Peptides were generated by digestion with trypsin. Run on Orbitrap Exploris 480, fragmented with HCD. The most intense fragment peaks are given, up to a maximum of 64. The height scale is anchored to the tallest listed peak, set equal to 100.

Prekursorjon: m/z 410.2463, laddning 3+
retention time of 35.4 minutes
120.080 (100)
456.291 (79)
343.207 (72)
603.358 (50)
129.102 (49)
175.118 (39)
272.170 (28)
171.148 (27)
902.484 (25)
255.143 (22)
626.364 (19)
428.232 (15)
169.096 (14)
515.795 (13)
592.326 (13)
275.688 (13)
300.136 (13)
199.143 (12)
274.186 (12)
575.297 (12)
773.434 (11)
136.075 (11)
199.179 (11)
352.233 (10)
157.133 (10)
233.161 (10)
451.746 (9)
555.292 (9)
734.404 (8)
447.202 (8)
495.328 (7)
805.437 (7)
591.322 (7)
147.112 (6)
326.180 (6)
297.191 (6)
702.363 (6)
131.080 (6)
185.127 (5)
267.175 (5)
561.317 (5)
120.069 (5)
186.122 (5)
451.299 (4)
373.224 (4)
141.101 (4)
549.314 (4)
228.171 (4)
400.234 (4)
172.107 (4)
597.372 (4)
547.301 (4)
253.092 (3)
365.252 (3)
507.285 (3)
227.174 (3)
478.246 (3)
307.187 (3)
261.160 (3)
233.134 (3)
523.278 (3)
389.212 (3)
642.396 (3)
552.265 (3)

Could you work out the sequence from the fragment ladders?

The precursor has m/z 410.2463 and charge 3+, which gives a neutral mass of 1227.717 Da.

In the y series, reading runs from the C-terminus and begins at water plus a proton (19.018):
y1 175.118: +156.100 = R
y2 272.170: +97.052 = P
y3 343.207: +71.037 = A
y4 456.291: +113.084 = L/I
y5 603.358: +147.067 = F
y6 734.404: +131.046 = M
y7 805.437: +71.033 = A
y8 902.484: +97.047 = P
From the last y ion up to MH+: 326.24 = residues not identified by this step

b series | from N-terminus | start H+ (1.007):
b2 199.143: +198.136 = a gap consistent with V + V
b(n) 495.328: +296.185 = residues not identified by this step
b(n) 626.364: +131.036 = M
b(n) 773.434: +147.070 = F

b 199.143 plus y 902.484 differs from the neutral mass plus two protons by 128.10 = K

The steps fix <198.136>KPAMFLAPR, where a mass stands for residues that they leave open. I and L are not distinguished.

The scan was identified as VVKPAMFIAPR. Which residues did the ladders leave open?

VV accounts for the 198.136 gap (calc. 198.137).
Peptide mass: 1227.716 Da (calculated).

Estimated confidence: 99%
Assignments: 175.12 (y1); 272.17 (y2); 343.21 (y3); 172.11 (y3++); 456.29 (y4); 603.36 (y5); 734.40 (y6); 805.44 (y7); 902.48 (y8); 451.75 (y8++); 515.80 (y9++); 199.14 (b2); 495.33 (b5); 626.36 (b6); 773.43 (b7); 255.14 (y2-NH3); 326.18 (y3-NH3); 507.29 (y9-NH3++); 171.15 (a2); 141.10 (int(PA-CO)); 157.13 (int(IA-CO)); 169.10 (int(PA)); 185.13 (int(IA)); 228.17 (int(VK)); 261.16 (int(FI)); 297.19 (int(KPA)); 300.14 (int(PAM)); 428.23 (int(KPAM)); 447.20 (int(PAMF)); 120.08 (Imm-F)